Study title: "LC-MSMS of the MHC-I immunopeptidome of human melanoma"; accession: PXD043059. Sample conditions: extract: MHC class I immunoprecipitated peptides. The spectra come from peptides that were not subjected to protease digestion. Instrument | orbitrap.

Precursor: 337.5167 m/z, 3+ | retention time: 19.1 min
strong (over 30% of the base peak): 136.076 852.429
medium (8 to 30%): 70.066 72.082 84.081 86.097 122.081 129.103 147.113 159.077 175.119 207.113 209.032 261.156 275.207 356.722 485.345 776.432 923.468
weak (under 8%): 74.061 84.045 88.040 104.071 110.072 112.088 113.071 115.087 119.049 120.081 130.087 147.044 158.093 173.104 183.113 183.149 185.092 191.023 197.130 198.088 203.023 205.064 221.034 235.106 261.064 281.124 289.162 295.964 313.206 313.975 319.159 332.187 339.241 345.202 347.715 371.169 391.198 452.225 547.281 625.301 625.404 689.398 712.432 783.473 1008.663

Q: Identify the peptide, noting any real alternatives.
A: YASGM[Oxidation]PIKK (98%)

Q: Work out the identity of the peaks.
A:
70.07 immonium P
74.06 y1(2+)
84.08 immonium K-NH3
86.10 immonium L/I
129.10 y1-H2O
130.09 y1-NH3
136.08 immonium Y
147.11 y1
207.11 a2
235.11 b2
275.21 y2
313.21 y6-CH4SO(2+)
339.24 int(PIK)
345.20 y6(2+)
485.35 y4
625.40 y6-CH4SO
689.40 y6
712.43 y7-CH4SO
776.43 y7
783.47 y8-CH4SO

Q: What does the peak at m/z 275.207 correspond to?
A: m/z 275.207 corresponds to y2, i.e. the last 2 residues (KK), charge 1+.